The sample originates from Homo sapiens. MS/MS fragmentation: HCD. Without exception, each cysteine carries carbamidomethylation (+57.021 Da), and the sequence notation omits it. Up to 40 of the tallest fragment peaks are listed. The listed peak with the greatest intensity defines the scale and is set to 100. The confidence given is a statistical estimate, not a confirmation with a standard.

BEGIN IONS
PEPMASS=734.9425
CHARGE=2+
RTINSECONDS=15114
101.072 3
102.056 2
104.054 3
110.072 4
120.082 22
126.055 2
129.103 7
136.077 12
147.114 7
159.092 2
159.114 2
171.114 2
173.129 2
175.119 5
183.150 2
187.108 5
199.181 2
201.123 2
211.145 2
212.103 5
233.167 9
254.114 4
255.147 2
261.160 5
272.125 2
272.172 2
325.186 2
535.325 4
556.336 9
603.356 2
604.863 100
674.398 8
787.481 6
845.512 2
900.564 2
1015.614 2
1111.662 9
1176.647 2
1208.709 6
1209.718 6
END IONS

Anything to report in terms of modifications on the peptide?
No.

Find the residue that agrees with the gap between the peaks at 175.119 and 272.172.
Subtraction gives 97.053, which matches the residue mass of proline (P) (97.053).

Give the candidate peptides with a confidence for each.
1) FLPPNLLALFAPR | very strong

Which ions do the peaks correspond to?
  120.082 imm(F)
  175.119 y(1)
  183.150 int LP-CO
  211.145 int LP
  212.103 int PN
  233.167 a(2)
  255.147 y(2)-NH3
  261.160 b(2)
  272.172 y(2)
  325.186 int PNL
  535.325 int PPNLL
  556.336 y(10)(2+)
  603.356 y(5)
  604.863 y(11)(2+)
  674.398 y(6)
  787.481 y(7)
  900.564 y(8)
  1111.662 y(10)
  1208.709 y(11)
  1209.718 y(11) 13C

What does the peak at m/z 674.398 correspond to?
m/z 674.398 is assigned as y(6), that is, the last 6 residues (ALFAPR), charge 1+.

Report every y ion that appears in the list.
y1, y2, y5, y6, y7, y8, y10 and y11.